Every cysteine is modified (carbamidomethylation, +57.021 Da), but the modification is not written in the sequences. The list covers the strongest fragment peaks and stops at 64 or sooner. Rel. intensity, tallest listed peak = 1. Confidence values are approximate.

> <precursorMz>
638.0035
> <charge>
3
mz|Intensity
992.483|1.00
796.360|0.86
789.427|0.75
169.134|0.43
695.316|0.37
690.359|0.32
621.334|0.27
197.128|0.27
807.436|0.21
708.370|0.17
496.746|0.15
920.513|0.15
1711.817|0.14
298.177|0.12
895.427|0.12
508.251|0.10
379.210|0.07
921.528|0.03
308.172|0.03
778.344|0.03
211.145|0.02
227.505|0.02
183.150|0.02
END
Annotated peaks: 695.316 (y7), 796.360 (y8 +T), 895.427 (y9 +V), 992.483 (y10 +P), 496.746 (y10 2+), 308.172 (b3 +AVH), 379.210 (b4 +A), 508.251 (b5 +E), 621.334 (b6 +I), 708.370 (b7 +S), 807.436 (b8 +V), 920.513 (b9 +I), 778.344 (y8-H2O), 690.359 (b7-H2O), 789.427 (b8-H2O), 169.134 (int(PV-CO)), 183.150 (int(IP-CO)), 197.128 (int(PV)), 211.145 (int(IP)), 298.177 (int(PVT))
Best candidate: AVHAEISVIPVTGSTSMGR - 0.99
Modified residues: none
Molecular formula: C81H138N24O27S
Theoretical neutral mass: 1910.9884 Da
Bonds covered: 10 of 18
Protein: Thiamine-binding protein domain-containing protein (NVIE_030150, A0A060HWA1)
Location: 2-20
Protein's organism: Nitrososphaera viennensis
Observed mass: 1910.989 Da
Order not fixed by the main ion series: A1-H3, G13-R19

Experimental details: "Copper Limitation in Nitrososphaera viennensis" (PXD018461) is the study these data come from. The sample under study is from Nitrososphaera viennensis EN76. The sample: strain: EN76; material: cells; treatment: copper limitation (TETA chelator); time: 13 days; extract: TRIzol protein extract. Cleaved with trypsin. Data were collected on Q Exactive Plus. Where isotope peaks gave a fragment's charge, it was converted to its singly charged m/z.